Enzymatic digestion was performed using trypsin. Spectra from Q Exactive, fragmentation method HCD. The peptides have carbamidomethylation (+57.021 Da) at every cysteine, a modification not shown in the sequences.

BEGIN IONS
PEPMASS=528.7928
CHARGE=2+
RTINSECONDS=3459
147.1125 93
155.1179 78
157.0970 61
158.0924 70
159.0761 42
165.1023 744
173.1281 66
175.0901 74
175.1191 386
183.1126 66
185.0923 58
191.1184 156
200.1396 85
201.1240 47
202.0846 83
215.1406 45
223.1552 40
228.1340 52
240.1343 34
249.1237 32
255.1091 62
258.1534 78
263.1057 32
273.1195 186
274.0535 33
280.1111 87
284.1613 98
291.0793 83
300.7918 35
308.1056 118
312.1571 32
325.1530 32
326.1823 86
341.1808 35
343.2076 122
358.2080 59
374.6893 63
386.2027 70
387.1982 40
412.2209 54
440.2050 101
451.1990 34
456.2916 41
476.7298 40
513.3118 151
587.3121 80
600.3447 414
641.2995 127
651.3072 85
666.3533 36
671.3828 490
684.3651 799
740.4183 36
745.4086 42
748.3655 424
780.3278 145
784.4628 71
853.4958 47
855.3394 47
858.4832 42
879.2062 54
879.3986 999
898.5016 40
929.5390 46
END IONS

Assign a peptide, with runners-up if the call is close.
ASNLASGIPAR
Assignment confidence: confident, 99%

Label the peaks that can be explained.
y1+ 175.12
y3+ 343.21
y4+ 456.29
y5+ 513.31
y6+ 600.34
y7+ 671.38
y8+ 784.46
y9+ 898.50
b2+ 159.08
b3+ 273.12
b4+ 386.20
y1-NH3+ 158.09
y3-NH3+ 326.18
b3-H2O+ 255.11
a4+ 358.21